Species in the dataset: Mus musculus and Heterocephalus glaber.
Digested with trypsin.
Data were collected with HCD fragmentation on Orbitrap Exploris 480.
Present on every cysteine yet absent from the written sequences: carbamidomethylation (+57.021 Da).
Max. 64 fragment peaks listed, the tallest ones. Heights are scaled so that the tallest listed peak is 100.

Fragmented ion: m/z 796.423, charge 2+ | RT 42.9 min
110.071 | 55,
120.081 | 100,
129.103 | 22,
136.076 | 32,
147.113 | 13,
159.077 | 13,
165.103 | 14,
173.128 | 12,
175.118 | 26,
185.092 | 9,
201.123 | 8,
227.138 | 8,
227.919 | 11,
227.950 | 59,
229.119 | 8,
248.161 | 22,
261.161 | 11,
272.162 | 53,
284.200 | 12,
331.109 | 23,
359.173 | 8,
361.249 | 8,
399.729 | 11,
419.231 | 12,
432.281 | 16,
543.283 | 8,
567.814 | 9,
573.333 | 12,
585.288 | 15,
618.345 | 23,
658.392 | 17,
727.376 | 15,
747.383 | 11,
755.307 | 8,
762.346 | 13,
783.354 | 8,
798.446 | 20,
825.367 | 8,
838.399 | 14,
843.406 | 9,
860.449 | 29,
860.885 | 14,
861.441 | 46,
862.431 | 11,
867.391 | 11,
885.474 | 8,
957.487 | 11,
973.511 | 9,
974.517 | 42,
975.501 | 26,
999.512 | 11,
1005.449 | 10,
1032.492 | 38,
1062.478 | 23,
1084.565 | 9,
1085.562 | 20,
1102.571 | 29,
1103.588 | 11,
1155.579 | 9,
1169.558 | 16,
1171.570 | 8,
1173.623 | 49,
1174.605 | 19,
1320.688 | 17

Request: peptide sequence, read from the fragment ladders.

Precursor (2+) at m/z 796.423: neutral mass 1590.831 Da.

y series, read from the C-terminus, starting from water plus a proton (19.018):
y1 147.113: +128.095 = K
y2 248.161: +101.048 = T
y3 361.249: +113.088 = L/I
y4 432.281: +71.032 = A
y? 618.345: +186.064 = perhaps W, or A + D, or E + G (order unknown)
y? 747.383: +129.038 = a gap consistent with E
y? 861.441: +114.058 = N
y? 974.517: +113.076 = L/I
y? 1102.571: +128.054 = Q
y? 1173.623: +71.052 = A
y? 1320.688: +147.065 = F
MH+ minus the last y ion: 271.15 = a stretch that the mass alone does not identify

b ions: N-terminus first, starting mass one proton (1.007):
b2 159.077: +158.070 = perhaps A + S, or G + T (order unknown)
b3 272.162: +113.085 = L/I
b4 419.231: +147.069 = F

Together the steps give [158.070 Da]LFAQLN[129.038 Da][186.064 Da]ALTK, with each open stretch written as its mass. Mass does not tell L from I, so L stands for either.

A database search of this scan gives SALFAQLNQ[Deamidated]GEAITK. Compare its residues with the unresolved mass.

158.070: SA, 158.069 by calculation
129.038: Q[Deamidated], 129.043 by calculation
186.064: GE, 186.064 by calculation
Peptide mass: 1590.825 Da (calculated).

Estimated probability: 0.95
Marked peaks: F immonium at 120.081; b3 at 272.162; y11 at 1173.623; y8 at 861.441; y9 at 974.517; y10 at 1102.571; y6 at 618.345; y1-H2O at 129.103; y2 at 248.161; y10-NH3 at 1085.562; y12 at 1320.688; y4 at 432.281; b2 at 159.077; y1 at 147.113; b4 at 419.231; LF internal at 261.161; y9-NH3 at 957.487; y7 at 747.383; y8-H2O at 843.406; y10-H2O at 1084.565; y11-H2O at 1155.579; y3 at 361.249; y10-NH3++ at 543.283